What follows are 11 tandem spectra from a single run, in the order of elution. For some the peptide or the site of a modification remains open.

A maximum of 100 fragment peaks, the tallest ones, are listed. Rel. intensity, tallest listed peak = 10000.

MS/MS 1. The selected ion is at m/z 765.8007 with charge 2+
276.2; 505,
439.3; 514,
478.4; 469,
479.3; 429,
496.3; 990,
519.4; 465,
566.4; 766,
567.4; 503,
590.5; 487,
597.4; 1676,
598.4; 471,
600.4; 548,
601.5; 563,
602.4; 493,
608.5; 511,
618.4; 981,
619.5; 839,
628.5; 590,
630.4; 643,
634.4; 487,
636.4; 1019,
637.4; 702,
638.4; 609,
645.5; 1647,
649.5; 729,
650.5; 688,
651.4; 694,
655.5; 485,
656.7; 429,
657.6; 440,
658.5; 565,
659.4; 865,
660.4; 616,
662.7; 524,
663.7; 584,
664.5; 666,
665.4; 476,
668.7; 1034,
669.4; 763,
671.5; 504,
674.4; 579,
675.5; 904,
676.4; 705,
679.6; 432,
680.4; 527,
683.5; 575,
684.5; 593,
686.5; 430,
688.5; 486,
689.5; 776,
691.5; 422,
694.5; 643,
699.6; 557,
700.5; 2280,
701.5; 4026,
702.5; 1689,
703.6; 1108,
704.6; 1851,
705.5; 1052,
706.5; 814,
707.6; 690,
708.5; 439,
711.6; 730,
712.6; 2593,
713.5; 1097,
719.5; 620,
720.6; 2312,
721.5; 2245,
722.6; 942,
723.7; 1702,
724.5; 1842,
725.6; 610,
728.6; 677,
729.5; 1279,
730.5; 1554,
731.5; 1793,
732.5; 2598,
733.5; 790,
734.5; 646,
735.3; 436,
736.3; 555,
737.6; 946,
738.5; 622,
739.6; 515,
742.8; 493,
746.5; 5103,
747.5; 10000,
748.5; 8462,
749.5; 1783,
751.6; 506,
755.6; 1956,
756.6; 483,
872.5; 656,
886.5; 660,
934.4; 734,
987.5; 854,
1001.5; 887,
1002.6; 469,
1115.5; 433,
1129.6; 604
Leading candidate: GPSC[+57.0215]QDC[+71.0371]DTGYTR - 40%
Neutral mass: 1529.587 Da
Annotation:
276.2 y2
439.3 y3
478.4 y4-H2O
496.3 y4
597.4 y5
598.4 y5 isotope
645.5 b6
694.5 y6-H2O
712.6 y6
713.5 y6 isotope
737.6 y12 2+
886.5 y7
934.4 b8
1001.5 y8
1002.6 y8 isotope
1129.6 y9

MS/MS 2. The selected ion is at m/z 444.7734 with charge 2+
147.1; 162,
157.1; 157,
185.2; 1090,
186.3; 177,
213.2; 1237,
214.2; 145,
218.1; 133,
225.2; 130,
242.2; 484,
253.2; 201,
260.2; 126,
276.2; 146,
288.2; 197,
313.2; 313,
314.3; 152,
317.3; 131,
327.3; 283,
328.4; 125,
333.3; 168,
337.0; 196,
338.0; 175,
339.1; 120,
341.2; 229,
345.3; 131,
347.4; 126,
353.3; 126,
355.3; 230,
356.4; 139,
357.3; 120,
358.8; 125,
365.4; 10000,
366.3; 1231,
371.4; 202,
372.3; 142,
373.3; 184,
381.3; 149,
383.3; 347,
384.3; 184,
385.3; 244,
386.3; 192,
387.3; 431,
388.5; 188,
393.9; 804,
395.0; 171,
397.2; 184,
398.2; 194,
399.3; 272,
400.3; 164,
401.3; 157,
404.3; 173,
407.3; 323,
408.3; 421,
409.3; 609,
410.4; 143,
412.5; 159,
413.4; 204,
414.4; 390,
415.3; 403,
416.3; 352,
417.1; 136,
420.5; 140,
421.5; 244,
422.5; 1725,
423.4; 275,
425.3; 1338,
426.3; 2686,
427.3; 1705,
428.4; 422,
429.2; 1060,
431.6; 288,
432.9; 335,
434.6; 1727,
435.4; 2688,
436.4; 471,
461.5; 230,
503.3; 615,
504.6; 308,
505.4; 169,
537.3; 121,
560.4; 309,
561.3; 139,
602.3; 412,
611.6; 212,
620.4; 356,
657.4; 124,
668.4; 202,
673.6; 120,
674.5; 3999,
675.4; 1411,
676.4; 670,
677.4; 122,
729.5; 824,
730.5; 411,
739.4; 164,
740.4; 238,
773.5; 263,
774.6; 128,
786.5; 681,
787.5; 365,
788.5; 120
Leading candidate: RRLSPEK selected as M+3 - 95%
Elemental formula: C37H68N14O11; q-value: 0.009; Neutral mass: 887.532 Da (M+3 peak)
Annotation:
313.2 b2
355.3 y3-H2O
365.4 y6 2+
408.3 b3-H2O
409.3 b3-NH3
410.4 b3-NH3 isotope
426.3 b3
434.6 precursor-H2O 2+
729.5 y6
730.5 y6 isotope

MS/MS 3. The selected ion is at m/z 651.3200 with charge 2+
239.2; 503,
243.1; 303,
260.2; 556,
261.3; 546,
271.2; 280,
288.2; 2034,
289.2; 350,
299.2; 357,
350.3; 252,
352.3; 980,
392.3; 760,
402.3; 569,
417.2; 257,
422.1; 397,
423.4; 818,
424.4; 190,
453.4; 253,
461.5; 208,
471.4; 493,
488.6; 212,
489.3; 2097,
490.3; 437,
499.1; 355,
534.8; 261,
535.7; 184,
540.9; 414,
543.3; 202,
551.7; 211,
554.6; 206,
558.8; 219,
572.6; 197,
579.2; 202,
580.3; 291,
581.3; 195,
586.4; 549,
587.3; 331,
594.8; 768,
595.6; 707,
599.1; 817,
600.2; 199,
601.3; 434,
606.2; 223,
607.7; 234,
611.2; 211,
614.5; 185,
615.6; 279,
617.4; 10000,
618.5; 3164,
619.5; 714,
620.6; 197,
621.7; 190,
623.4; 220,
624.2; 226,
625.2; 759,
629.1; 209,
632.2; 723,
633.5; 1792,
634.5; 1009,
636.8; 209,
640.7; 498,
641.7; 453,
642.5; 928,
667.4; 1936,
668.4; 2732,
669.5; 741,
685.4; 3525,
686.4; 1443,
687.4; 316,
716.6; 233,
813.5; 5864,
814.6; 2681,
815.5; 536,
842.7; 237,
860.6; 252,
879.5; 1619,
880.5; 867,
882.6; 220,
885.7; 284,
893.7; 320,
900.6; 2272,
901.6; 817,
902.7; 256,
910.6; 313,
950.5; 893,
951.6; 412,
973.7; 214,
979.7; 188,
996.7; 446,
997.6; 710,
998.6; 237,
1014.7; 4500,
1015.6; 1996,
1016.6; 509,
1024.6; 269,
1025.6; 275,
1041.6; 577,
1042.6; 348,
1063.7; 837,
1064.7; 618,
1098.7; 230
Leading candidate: LC[+71.0371]NSPVPQMGGK - 75%
Neutral mass: 1300.625 Da
Annotation:
260.2 a2
261.3 y3
288.2 b2
392.3 y4
402.3 b3
471.4 b4-H2O
489.3 b4
490.3 b4 isotope
586.4 b5
617.4 y6
618.5 y6 isotope
642.5 precursor-H2O 2+
667.4 b6-H2O
668.4 b6-NH3
669.5 b6-NH3 isotope
685.4 b6
686.4 b6 isotope
813.5 y8
814.6 y8 isotope
900.6 y9
901.6 y9 isotope
910.6 b8
996.7 y10-H2O
997.6 y10-NH3
998.6 y10-NH3 isotope
1014.7 y10
1015.6 y10 isotope
1024.6 b9-NH3
1041.6 b9
1042.6 b9 isotope
1098.7 b10

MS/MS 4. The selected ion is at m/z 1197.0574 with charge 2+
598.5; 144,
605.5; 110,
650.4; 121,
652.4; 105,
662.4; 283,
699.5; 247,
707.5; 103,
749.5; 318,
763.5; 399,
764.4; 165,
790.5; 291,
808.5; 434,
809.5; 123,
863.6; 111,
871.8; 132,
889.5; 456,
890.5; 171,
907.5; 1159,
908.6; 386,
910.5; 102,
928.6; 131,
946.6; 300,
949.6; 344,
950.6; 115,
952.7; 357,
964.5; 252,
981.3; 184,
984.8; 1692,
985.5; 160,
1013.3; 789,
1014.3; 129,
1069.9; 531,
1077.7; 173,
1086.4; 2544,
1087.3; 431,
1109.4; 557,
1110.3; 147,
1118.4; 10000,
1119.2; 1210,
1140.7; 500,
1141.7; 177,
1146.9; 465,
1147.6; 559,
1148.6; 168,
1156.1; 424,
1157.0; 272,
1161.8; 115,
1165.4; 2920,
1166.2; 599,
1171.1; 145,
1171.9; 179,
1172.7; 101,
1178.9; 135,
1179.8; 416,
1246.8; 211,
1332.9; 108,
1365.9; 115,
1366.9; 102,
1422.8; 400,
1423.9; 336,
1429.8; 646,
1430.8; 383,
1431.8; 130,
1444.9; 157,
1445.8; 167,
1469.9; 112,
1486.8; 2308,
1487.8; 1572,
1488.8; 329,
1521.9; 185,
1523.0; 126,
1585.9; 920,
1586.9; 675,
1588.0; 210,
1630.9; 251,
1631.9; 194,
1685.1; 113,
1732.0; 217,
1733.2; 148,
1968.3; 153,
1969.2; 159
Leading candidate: TGPP[+15.9949]GP[+15.9949]P[+15.9949]GVVGPQGPTGETGPM[+15.9949]GER - 50%; alternatively TGPP[+15.9949]GP[+15.9949]P[+15.9949]GVVGPQGPTGETGP[+15.9949]MGER - 20%
Positional isomers that this scan does not fully resolve.
Neutral mass: 2392.100 Da
Annotation for the leading candidate:
662.4 y6
763.5 y7
764.4 y7 isotope
790.5 b9-H2O
808.5 b9
809.5 b9 isotope
889.5 b10-H2O
890.5 b10-H2O isotope
907.5 b10
908.6 b10 isotope
946.6 b11-H2O
949.6 y9
950.6 y9 isotope
964.5 b11
984.8 y20 2+
1013.3 y21 2+
1118.4 y23 2+
1146.9 y24 2+
1147.6 y11
1148.6 y11 isotope
1246.8 b14
1429.8 y14
1430.8 y14 isotope
1486.8 y15
1487.8 y15 isotope
1585.9 y16
1586.9 y16 isotope
1630.9 b18
1631.9 b18 isotope
1732.0 b19
1733.2 b19 isotope

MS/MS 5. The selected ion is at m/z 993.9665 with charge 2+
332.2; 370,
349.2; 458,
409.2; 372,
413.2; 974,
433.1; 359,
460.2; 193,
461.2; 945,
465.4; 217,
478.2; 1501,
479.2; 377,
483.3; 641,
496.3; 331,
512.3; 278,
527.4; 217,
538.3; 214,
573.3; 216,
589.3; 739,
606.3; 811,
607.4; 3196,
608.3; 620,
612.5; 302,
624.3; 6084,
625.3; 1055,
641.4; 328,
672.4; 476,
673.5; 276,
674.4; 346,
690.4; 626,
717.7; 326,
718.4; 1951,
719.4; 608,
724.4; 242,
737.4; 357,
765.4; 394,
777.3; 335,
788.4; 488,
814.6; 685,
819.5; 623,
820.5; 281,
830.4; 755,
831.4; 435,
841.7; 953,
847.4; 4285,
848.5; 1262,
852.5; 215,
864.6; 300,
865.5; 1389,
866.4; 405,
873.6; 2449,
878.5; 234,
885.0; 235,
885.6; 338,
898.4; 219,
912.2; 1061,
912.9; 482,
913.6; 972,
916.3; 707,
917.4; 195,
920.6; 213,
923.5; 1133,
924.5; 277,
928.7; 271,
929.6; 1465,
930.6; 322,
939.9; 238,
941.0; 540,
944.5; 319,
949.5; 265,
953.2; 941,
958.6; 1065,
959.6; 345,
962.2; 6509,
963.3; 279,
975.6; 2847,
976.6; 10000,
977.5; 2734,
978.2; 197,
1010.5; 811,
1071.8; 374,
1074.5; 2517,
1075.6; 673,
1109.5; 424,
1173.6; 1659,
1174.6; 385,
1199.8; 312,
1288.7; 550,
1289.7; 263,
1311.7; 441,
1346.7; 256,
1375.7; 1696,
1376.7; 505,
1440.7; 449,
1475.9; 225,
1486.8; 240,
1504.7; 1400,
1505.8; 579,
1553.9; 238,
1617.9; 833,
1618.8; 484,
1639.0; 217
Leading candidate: IQKLESDVSAQM[+15.9949]EYC[+71.0371]R - 75%
Neutral mass: 1985.918 Da
Annotation:
332.2 y2-NH3
349.2 y2
465.4 b4-H2O
483.3 b4
512.3 y3
612.5 b5
624.3 y4-NH3
625.3 y4-NH3 isotope
641.4 y4
788.4 y5
814.6 b7
873.6 y14 2+
885.6 a8
898.4 y6-H2O
913.6 b8
916.3 y6
917.4 y6 isotope
1071.8 b10
1074.5 y8
1075.6 y8 isotope
1173.6 y9
1174.6 y9 isotope
1199.8 b11
1288.7 y10
1289.7 y10 isotope
1346.7 b12
1375.7 y11
1376.7 y11 isotope
1475.9 b13
1504.7 y12
1505.8 y12 isotope
1617.9 y13
1618.8 y13 isotope
1639.0 b14

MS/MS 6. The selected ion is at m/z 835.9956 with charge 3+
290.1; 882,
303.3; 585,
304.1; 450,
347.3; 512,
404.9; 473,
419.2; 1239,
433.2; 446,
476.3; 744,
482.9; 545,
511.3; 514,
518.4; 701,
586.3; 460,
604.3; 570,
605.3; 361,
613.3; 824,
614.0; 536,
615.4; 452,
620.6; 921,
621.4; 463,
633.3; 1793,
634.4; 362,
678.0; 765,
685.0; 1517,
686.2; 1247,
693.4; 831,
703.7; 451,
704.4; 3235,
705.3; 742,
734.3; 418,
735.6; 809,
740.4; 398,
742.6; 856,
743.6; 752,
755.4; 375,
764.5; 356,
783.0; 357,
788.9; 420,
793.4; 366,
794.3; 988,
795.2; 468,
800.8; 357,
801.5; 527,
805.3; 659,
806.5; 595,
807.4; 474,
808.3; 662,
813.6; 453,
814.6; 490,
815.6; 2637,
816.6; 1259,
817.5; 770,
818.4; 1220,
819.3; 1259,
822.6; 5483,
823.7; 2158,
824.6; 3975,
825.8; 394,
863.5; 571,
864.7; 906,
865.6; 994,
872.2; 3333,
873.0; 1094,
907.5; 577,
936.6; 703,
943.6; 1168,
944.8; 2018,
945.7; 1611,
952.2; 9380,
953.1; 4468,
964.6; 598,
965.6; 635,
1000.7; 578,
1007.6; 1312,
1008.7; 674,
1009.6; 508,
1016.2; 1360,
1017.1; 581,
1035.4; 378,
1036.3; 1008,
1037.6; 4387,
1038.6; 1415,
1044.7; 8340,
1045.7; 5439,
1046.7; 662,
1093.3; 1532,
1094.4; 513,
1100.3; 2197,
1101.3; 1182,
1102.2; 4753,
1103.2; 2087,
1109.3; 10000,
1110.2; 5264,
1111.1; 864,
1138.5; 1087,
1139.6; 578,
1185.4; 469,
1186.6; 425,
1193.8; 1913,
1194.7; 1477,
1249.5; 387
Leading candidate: C[+57.0215]EEGQC[+57.0215]VC[+57.0215]DEGFAGVDC[+71.0371]SEKR - 70%
Neutral mass: 2504.965 Da
Annotation:
290.1 b2
303.3 y2
419.2 b3
476.3 b4
604.3 b5
620.6 y11 2+
685.0 y12 2+
693.4 y5
742.6 y13 2+
808.3 y6
822.6 y14 2+
872.2 y15 2+
952.2 y16 2+
964.6 y8
1016.2 y17 2+
1037.6 b18 2+
1044.7 y18 2+
1102.2 b19 2+
1109.3 y19 2+
1138.5 b9
1139.6 b9 isotope

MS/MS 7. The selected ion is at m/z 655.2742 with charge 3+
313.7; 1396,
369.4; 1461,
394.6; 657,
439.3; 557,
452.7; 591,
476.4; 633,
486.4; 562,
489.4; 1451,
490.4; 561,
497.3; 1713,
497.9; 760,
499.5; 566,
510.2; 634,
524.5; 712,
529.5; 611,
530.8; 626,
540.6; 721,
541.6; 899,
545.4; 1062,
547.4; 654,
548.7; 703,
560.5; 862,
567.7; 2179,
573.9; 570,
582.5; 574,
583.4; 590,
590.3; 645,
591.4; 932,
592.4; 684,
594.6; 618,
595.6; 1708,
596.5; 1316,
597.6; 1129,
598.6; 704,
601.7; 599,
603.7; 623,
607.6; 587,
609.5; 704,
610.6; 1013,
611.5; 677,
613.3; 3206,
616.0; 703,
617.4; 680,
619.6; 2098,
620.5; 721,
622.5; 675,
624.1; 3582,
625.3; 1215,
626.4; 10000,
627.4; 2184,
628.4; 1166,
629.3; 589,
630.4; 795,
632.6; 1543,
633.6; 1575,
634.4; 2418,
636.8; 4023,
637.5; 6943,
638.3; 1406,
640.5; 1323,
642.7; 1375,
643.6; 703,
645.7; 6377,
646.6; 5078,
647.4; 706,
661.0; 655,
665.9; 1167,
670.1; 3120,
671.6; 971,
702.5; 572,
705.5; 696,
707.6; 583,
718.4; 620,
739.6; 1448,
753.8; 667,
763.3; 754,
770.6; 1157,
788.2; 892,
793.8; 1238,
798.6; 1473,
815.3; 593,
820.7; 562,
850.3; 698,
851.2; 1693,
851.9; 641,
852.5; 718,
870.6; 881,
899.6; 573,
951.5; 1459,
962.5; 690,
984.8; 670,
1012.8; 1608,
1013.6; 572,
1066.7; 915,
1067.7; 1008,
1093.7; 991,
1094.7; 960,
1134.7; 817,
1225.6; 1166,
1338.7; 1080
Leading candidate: C[+57.0215]ENTD[+14.0157]PGYNC[+57.0215]LPC[+57.0215]PPR - 45%; alternatively C[+57.0215]E[+14.0157]NTDPGYNC[+57.0215]LPC[+57.0215]PPR - 40%
Positional isomers that this scan does not fully resolve.
Neutral mass: 1962.801 Da
Annotation for the leading candidate:
369.4 y3
476.4 b8 2+
529.5 y4
613.3 b10 2+
626.4 y5
627.4 y5 isotope
634.4 b5
665.9 y11 2+
670.1 b11 2+
718.4 b12 2+
739.6 y6
798.6 b13 2+
899.6 y7
951.5 b8
1225.6 b10
1338.7 b11

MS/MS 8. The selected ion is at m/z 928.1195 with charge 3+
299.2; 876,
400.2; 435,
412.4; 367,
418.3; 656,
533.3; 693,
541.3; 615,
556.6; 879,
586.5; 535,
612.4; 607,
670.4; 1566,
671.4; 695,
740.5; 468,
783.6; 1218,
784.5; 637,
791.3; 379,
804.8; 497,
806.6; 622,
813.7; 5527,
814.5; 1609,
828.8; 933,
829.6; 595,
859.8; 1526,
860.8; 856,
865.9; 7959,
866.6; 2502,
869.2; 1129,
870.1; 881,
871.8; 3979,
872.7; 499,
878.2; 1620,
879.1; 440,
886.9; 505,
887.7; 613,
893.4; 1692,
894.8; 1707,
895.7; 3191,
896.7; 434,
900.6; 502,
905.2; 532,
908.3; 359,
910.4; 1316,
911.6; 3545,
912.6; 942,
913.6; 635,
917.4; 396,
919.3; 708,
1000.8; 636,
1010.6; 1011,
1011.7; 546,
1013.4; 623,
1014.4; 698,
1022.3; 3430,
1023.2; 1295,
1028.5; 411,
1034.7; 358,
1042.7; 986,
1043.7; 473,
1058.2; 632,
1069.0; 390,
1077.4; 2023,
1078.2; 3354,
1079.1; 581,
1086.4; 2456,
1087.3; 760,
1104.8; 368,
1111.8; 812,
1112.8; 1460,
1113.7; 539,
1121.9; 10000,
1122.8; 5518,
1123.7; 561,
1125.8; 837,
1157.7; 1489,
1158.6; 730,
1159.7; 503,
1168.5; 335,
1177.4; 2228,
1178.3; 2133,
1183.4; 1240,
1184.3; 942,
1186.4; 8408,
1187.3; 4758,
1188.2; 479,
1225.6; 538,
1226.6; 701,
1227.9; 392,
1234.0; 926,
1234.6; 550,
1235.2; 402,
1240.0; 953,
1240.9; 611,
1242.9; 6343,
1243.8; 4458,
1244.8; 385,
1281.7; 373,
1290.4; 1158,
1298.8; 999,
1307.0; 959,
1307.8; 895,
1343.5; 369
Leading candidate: VAQLEAQC[+57.0215]QEPC[+71.0371]KDTVQIHDITGK - 70%
Neutral mass: 2781.337 Da
Annotation:
299.2 b3
400.2 y4-H2O
412.4 b4
418.3 y4
533.3 y5
541.3 b5
556.6 y10 2+
612.4 b6
670.4 y6
671.4 y6 isotope
740.5 b7
783.6 y7
784.5 y7 isotope
813.7 y14 2+
828.8 y21 3+
869.2 y15-H2O 2+
871.8 y22 3+
878.2 y15 2+ or b15-H2O 2+
886.9 b15 2+
900.6 b8
911.6 y8
912.6 y8 isotope
1010.6 y9
1011.7 y9 isotope
1022.3 y17 2+
1028.5 b9
1086.4 y18 2+
1111.8 y10
1121.9 y19 2+
1125.8 b19 2+
1157.7 b10
1158.6 b10 isotope
1183.4 b20 2+
1186.4 y20 2+
1240.0 b21 2+
1242.9 y21 2+
1290.4 b22 2+
1307.0 y22 2+

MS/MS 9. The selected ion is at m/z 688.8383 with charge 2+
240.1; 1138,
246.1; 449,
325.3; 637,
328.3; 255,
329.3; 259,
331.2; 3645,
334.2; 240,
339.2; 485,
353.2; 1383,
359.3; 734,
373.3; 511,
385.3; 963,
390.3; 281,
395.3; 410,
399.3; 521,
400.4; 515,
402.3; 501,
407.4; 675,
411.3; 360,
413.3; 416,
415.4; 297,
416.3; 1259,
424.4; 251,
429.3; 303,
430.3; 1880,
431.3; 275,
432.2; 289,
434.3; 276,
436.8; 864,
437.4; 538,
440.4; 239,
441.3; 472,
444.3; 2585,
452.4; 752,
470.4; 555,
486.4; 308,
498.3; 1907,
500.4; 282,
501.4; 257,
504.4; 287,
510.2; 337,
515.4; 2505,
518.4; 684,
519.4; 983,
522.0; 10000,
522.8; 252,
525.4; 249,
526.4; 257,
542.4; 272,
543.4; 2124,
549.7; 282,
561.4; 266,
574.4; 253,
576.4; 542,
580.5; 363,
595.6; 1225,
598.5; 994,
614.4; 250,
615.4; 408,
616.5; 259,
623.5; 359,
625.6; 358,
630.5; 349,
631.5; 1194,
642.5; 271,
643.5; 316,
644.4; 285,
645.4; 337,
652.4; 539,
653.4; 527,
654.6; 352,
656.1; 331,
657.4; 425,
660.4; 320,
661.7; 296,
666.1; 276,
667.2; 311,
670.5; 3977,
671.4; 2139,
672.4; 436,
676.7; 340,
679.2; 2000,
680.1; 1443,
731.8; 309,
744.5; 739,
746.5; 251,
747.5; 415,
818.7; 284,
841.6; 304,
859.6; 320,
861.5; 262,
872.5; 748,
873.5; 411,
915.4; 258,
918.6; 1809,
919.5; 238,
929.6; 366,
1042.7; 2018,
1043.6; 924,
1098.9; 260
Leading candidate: EDTIC[+71.0371]LLQNEK - 40%
Neutral mass: 1375.662 Da
Annotation:
390.3 y3
441.3 b4-H2O
518.4 y4
631.5 y5
746.5 b6
918.6 y7
919.5 y7 isotope

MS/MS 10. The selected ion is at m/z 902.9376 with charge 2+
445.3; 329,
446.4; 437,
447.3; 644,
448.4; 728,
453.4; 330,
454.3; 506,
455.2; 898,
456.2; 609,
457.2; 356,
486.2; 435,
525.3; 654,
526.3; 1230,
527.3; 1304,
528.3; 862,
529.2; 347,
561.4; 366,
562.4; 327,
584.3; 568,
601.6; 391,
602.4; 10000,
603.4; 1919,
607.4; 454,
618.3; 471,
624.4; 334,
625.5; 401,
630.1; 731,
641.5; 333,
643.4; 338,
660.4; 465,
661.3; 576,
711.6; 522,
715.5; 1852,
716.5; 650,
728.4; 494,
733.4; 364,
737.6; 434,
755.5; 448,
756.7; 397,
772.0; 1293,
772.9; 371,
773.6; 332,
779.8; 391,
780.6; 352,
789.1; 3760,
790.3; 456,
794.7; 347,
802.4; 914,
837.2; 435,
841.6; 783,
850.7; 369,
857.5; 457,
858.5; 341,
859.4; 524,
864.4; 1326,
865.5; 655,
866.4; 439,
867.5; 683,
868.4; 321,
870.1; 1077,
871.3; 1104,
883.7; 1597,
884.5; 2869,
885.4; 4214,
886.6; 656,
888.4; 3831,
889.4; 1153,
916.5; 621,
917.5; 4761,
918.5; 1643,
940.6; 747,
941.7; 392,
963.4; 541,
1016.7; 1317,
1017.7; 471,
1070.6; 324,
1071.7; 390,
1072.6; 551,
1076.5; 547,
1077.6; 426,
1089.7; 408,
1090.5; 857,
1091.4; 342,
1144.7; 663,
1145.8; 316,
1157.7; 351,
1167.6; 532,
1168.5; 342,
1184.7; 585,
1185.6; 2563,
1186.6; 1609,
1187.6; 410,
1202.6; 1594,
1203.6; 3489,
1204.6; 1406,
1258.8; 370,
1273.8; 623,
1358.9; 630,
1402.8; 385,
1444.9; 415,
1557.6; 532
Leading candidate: KLEDEILVMDDQNNK selected as M+1 - 85%
Elemental formula: C75H126N20O29S; Neutral mass: 1803.861 Da (M+1 peak)
Annotation:
618.3 y5
715.5 b12 2+ or y6-H2O
728.4 b6
733.4 y6
841.6 b7
864.4 y7
865.5 y7 isotope
940.6 b8
941.7 b8 isotope
963.4 y8
1076.5 y9
1077.6 y9 isotope

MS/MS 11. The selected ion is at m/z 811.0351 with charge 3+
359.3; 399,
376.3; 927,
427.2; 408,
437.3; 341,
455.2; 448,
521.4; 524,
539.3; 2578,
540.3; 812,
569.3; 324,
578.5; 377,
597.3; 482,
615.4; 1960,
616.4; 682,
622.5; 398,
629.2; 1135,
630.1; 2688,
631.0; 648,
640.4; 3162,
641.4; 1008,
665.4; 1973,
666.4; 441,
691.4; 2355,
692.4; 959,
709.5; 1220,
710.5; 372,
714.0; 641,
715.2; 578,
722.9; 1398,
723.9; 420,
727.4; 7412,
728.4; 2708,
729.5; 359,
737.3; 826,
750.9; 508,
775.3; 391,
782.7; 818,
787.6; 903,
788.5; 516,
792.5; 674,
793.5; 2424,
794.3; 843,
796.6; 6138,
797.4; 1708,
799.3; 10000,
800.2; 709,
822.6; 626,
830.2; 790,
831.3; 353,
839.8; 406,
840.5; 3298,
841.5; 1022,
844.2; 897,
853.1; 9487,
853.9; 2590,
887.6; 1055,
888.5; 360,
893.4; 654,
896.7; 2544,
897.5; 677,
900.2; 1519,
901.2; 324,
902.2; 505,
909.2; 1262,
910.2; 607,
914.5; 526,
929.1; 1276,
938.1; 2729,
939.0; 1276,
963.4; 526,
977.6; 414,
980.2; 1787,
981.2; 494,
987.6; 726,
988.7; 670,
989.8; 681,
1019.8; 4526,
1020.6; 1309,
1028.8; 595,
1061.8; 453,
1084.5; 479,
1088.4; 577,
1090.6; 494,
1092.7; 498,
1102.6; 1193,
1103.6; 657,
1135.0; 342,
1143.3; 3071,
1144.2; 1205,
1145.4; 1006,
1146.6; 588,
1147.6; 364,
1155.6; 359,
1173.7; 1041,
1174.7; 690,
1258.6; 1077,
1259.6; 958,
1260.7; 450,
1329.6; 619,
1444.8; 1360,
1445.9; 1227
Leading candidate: FGSYC[+71.0371]PTTC[+57.0215]GIADFLSTYQTK - 85%
Elemental formula: C108H159N25O35S2; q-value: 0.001; Neutral mass: 2430.083 Da
Annotation:
376.3 y3
427.2 a4
437.3 b4-H2O
455.2 b4
521.4 y4-H2O
539.3 y4
540.3 y4 isotope
622.5 y5-H2O
629.2 b5
630.1 b11 2+
640.4 y5
641.4 y5 isotope
665.4 b12 2+
709.5 y6-H2O
722.9 b13 2+
727.4 y6
728.4 y6 isotope
787.6 b14-H2O 2+
796.6 b14 2+
822.6 y7-H2O
840.5 y7
841.5 y7 isotope
853.1 b15 2+
887.6 b16-H2O 2+
896.7 b16 2+
902.2 y16 2+
938.1 b17-H2O 2+
980.2 y17-H2O 2+
987.6 y8
1019.8 b18-H2O 2+
1088.4 b9
1092.7 b19 2+
1102.6 y9
1103.6 y9 isotope
1143.3 b20 2+
1145.4 b10
1146.6 b10 isotope
1155.6 y10-H2O
1173.7 y10
1174.7 y10 isotope
1258.6 b11
1259.6 b11 isotope
1329.6 b12
1444.8 b13
1445.9 b13 isotope

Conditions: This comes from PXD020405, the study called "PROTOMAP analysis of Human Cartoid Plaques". The sample was taken from Homo sapiens. The sample: material: carotid atherosclerotic plaque tissue; clinical group: carotid atherosclerosis; method: SDS-PAGE in-gel tryptic digest, label-free LC-MS/MS; fraction: gel band 2. The enzyme used for digestion was trypsin. These are CID spectra. Fragment tolerance: 0.5 m/z.